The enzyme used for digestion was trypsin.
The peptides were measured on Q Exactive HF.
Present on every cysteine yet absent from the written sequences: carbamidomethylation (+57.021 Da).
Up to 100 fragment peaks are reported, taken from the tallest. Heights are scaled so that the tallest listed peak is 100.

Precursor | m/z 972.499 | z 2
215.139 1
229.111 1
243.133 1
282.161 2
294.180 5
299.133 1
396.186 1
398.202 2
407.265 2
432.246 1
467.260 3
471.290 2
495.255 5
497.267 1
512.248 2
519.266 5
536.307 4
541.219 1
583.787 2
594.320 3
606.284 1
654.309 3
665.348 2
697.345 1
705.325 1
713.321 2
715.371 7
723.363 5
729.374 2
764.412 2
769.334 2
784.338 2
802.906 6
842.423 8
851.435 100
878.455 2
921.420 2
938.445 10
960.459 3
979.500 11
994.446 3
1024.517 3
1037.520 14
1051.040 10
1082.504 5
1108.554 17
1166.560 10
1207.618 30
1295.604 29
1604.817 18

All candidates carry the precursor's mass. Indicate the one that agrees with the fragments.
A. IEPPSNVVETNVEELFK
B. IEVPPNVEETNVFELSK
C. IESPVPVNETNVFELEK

A fits best. Looking at matched b and y ions, we get 13 for A, 5 for B and 7 for C.

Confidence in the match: 0.99
Explained peaks:
215.14  a2
243.13  b2
294.18  y2
299.13  PSN internal
396.19  PPSN internal
398.20  PSNV internal
407.27  y3
495.26  PPSNV internal
497.27  PSNVV internal
536.31  y4
594.32  PPSNVV internal
665.35  y5
764.41  y6
802.91  y14++
842.42  y15-H2O++
851.44  y15++
878.46  y7
979.50  y8
1108.55  y9
1207.62  y10
1604.82  y14